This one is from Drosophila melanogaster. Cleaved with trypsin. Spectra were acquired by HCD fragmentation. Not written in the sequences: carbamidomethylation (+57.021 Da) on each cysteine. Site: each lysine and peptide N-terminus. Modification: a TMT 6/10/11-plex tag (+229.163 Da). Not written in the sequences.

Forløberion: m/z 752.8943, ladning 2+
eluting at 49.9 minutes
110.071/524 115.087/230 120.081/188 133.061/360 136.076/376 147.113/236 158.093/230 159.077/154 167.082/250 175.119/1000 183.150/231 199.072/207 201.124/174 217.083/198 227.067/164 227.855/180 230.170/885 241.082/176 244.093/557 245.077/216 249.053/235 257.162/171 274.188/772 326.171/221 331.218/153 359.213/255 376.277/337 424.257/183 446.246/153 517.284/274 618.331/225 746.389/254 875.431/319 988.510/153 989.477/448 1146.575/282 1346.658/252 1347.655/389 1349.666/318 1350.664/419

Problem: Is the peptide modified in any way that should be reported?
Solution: No modification to report.

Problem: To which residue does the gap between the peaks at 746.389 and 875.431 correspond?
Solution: The gap equals 129.042 and corresponds to glutamate (E), which has a residue mass of 129.043.

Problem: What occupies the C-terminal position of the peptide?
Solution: Residue: arginine (R).

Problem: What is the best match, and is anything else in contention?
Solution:
* ESATQENIEVR (confident)

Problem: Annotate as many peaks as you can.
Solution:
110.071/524[?] 115.087/230[?] 120.081/188[?] 133.061/360[?] 136.076/376[?] 147.113/236[?] 158.093/230[y_1-NH3] 159.077/154[?] 167.082/250[?] 175.119/1000[y_1] 183.150/231[?] 199.072/207[?] 201.124/174[?] 217.083/198[?] 227.067/164[?] 227.855/180[?] 230.170/885[tag ion] 241.082/176[?] 244.093/557[?] 245.077/216[?] 249.053/235[?] 257.162/171[y_2-NH3] 274.188/772[y_2] 326.171/221[?] 331.218/153[a_1] 359.213/255[b_1] 376.277/337[?] 424.257/183[?] 446.246/153[b_2] 517.284/274[b_3] 618.331/225[b_4] 746.389/254[b_5] 875.431/319[b_6] 988.510/153[y_8] 989.477/448[b_7] 1146.575/282[y_10] 1346.658/252[?] 1347.655/389[?] 1349.666/318[?] 1350.664/419[?]

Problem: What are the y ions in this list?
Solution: y1, y2, y8 and y10.

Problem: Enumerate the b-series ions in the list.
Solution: b1, b2, b3, b4, b5, b6 and b7.